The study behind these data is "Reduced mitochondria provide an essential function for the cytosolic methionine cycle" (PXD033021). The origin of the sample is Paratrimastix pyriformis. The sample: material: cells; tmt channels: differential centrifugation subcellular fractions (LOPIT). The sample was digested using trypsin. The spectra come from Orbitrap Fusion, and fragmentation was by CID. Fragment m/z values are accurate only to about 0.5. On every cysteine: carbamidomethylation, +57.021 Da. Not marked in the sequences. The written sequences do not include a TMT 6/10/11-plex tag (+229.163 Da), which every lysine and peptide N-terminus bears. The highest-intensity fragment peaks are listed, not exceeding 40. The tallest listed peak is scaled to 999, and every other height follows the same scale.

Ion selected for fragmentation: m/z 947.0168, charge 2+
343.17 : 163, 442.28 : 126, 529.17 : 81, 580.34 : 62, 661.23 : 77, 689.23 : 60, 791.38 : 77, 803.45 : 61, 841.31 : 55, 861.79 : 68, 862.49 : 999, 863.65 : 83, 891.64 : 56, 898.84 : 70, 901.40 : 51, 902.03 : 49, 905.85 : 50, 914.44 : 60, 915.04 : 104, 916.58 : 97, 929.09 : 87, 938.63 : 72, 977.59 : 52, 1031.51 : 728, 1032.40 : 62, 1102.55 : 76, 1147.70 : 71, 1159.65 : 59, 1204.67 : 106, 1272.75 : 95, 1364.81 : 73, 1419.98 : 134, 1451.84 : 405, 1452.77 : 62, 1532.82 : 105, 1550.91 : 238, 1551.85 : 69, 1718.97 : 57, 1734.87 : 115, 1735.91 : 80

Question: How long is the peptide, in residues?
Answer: 15 residues long.

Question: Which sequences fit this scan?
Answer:
1) LVSCGGLDAGLFLWR (99%)

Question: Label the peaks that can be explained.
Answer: 791.38 y(6), 862.49 y(7), 977.59 y(8), 1147.70 y(10), 1204.67 y(11), 1364.81 y(12), 1451.84 y(13), 1550.91 y(14), 343.17 b(1), 442.28 b(2), 529.17 b(3), 689.23 b(4), 803.45 b(6), 916.58 b(7), 1031.51 b(8), 1102.55 b(9), 1159.65 b(10), 1272.75 b(11), 1419.98 b(12), 1532.82 b(13), 1718.97 b(14), 661.23 a(4), 863.65 y(7) isotope, 1032.40 b(8) isotope, 1452.77 y(13) isotope, 1551.85 y(14) isotope

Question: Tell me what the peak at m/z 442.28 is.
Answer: The peak at m/z 442.28 is b(2): the first 2 residues (LV), charge 1+.

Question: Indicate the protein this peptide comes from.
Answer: 77 kDa echinoderm microtubule-associated protein (PAPYR_3190, A0ABQ8UN04), residues 621 to 635.